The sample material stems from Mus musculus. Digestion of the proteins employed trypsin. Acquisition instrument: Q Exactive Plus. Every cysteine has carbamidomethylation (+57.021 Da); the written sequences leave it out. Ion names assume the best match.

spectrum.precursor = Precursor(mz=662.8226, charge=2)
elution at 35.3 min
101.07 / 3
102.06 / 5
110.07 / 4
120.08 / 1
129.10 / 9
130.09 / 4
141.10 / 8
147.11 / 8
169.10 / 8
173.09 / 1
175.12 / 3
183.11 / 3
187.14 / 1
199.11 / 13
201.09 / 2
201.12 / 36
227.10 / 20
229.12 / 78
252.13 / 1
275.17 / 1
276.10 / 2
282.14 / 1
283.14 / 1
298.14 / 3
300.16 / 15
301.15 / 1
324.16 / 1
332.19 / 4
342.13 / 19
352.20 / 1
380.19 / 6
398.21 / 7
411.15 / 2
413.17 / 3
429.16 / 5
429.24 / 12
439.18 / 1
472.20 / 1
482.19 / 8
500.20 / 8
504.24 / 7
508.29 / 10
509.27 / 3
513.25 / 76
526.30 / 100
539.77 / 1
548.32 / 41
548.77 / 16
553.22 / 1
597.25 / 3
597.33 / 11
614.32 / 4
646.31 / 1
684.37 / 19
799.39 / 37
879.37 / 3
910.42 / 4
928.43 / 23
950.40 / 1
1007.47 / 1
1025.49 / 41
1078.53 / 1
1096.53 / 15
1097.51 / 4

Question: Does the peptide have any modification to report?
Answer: No, none.

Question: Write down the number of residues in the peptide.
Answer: Residues: 13.

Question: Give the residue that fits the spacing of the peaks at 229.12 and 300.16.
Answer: The separation is 71.04, consistent with alanine (A) at residue mass 71.04.

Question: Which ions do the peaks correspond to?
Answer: y1 147.11 | y2 275.17 | y3 332.19 | y4 429.24 | y5 526.30 | y6 597.33 | y7 684.37 | y8 799.39 | y9 928.43 | y10 1025.49 | y10++ 513.25 | y11 1096.53 | y11++ 548.77 | b2 229.12 | b3 300.16 | y1-H2O 129.10 | y1-NH3 130.09 | y5-NH3 509.27 | y9-H2O 910.42 | y10-H2O 1007.47 | y10-H2O++ 504.24 | y11-H2O++ 539.77 | b3-H2O 282.14 | a2 201.12 | AP-CO internal 141.10 | AP internal 169.10 | EA-CO internal 173.09 | PE-CO internal 199.11 | EA internal 201.09 | PE internal 227.10 | PPG internal 252.13 | PGQ internal 283.14 | EAP internal 298.14 | PED internal 342.13 | PPGQ internal 380.19 | APED internal 413.17 | PEDS internal 429.16 | PEDSA internal 500.20 | PEDSAP internal 597.25 | imm. Q 101.07 | imm. E 102.06

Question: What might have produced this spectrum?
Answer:
- VEAPEDSAPPGQK | high, 99%